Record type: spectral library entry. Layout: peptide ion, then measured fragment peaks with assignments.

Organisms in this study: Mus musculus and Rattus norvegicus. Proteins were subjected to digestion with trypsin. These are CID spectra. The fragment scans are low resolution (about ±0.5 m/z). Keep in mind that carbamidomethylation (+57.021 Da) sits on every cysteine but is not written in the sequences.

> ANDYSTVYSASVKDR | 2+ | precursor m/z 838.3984
301.2 / 0.05 b3
418.2 / 0.04 y3
436.2 / 0.04 a4
469.3 / 0.04
563.2 / 0.06 y10++
588.6 / 0.03
604.3 / 0.16 y5
675.4 / 0.16 y6
688.4 / 0.23 y12++
698.2 / 0.04
708.4 / 0.04
715.3 / 0.05
716.3 / 0.05
733.0 / 0.04
745.1 / 0.04
746.0 / 0.08 y13++
758.6 / 0.03
762.4 / 0.46 y7
767.2 / 0.06
791.2 / 0.18
793.6 / 0.03
794.5 / 0.04
798.5 / 0.07
800.0 / 0.04
801.5 / 0.04
803.2 / 0.13 y14++
804.3 / 0.05
811.5 / 0.10
831.7 / 0.07
907.5 / 0.04 y8-H2O
925.5 / 1.00 y8
926.6 / 0.09 y8 isotope
967.6 / 0.06
968.6 / 0.04
1024.7 / 0.27 y9
1125.7 / 0.27 y10
1126.7 / 0.04 y10 isotope
1206.8 / 0.10
1212.6 / 0.21 y11
1501.8 / 0.06 b14
Conf.: firm, 99%

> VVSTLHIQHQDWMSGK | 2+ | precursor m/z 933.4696
291.2 / 0.14 y3
422.1 / 0.20 y4
608.3 / 0.70 y5
609.4 / 0.24 y5 isotope
629.8 / 0.30 b11++
637.4 / 0.50 b6
683.9 / 0.49 y11++
709.0 / 0.30
723.0 / 0.80 b12++
724.0 / 0.12
732.5 / 0.18 b7-H2O
740.5 / 0.17 y12++
750.5 / 0.67 b7
788.5 / 0.26 b13++
790.9 / 0.18 y13++
816.7 / 0.13
822.9 / 0.17
825.5 / 0.13 y14-H2O++
832.0 / 0.21 b14++
834.4 / 0.91 y14++ or y7-NH3
851.4 / 0.41 y7
860.6 / 0.21 b8-H2O
878.7 / 0.53 b8
953.4 / 0.12
970.5 / 0.15 y8-H2O
971.6 / 0.16
988.5 / 0.70 y8
1015.7 / 0.37 b9
1060.6 / 0.12
1098.5 / 0.28 y9-H2O
1099.5 / 0.87 y9-NH3
1116.6 / 0.60 y9
1143.7 / 0.33 b10
1229.6 / 0.93 y10
1230.6 / 0.12 y10 isotope
1258.7 / 1.00 b11
1366.7 / 0.91 y11
1367.8 / 0.12 y11 isotope
1444.9 / 0.36 b12
1575.8 / 0.48 b13
Conf.: firm, 99%

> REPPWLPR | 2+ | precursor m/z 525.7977
175.1 / 0.06 y1
227.2 / 0.05
241.1 / 0.18
255.1 / 0.12
269.1 / 0.09 b2-NH3
272.2 / 0.07 y2
286.2 / 0.22 b2
334.9 / 0.06 y5++
383.4 / 0.14 b3
387.0 / 0.05
423.8 / 0.06
445.0 / 0.05
451.7 / 0.06
466.9 / 0.11
483.2 / 0.06
484.1 / 0.09
487.1 / 0.08
490.5 / 0.08
493.2 / 0.05
495.1 / 0.10
496.2 / 0.06
498.6 / 0.12
499.6 / 0.09
571.4 / 0.06 y4
574.4 / 0.06
613.1 / 0.05
652.4 / 0.06
666.4 / 0.15 b5
667.5 / 0.06 b5 isotope
668.5 / 0.13 y5
724.1 / 0.11
751.5 / 0.15 a6
762.5 / 0.06 b6-NH3
765.5 / 1.00 y6
766.5 / 0.11 y6 isotope
779.5 / 0.30 b6
824.5 / 0.06
876.6 / 0.10 b7
894.5 / 0.15 y7
991.6 / 0.06
Conf.: firm, 99%